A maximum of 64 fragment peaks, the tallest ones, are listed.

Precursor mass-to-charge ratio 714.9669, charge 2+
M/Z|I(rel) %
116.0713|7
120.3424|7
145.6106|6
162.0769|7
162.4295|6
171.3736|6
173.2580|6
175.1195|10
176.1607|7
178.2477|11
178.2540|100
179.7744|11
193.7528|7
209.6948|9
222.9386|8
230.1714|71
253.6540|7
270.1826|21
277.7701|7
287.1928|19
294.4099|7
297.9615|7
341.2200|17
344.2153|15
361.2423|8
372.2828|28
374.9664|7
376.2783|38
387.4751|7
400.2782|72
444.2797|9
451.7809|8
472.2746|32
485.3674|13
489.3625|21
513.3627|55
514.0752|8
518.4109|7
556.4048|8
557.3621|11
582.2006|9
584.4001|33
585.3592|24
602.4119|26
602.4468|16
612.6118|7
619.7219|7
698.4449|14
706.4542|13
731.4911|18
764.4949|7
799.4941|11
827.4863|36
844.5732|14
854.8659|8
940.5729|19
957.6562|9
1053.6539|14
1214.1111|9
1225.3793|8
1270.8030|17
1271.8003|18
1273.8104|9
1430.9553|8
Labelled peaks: 376.2783 [y1 +K(tmt)]; 489.3625 [y2 +L]; 602.4468 [y3 +I]; 731.4911 [y4 +E]; 844.5732 [y5 +L]; 957.6562 [y6 +L]; 344.2153 [b1 +(tmt)-N]; 472.2746 [b2 +Q]; 585.3592 [b3 +L]; 698.4449 [b4 +L]; 827.4863 [b5 +E]; 940.5729 [b6 +I]; 1053.6539 [b7 +L]; 444.2797 [a2]; 557.3621 [a3]; 799.4941 [a5]; 706.4542 [precursor-NH3^2+]; 230.1714 [whole tag]
Best hit: (tmt)-NQLLEILK(tmt) (prob. 0.99)
PTMs: a TMT 6/10/11-plex tag on the N-terminus and a TMT 6/10/11-plex tag on K8; Theoretical neutral mass: 1427.9117 Da; Bond coverage: 7 of 7; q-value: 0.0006; Precursor neutral mass: 1427.919 Da

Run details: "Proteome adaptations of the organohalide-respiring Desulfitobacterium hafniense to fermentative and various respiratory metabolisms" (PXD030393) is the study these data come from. Sample source (organism): Desulfitobacterium hafniense DCB-2. Experimental condition: strain: DCB-2; material: cells; extract: OFF-Gel peptide fraction; fraction: 06. Protein cleavage by trypsin. Setup: Orbitrap Fusion Lumos, HCD.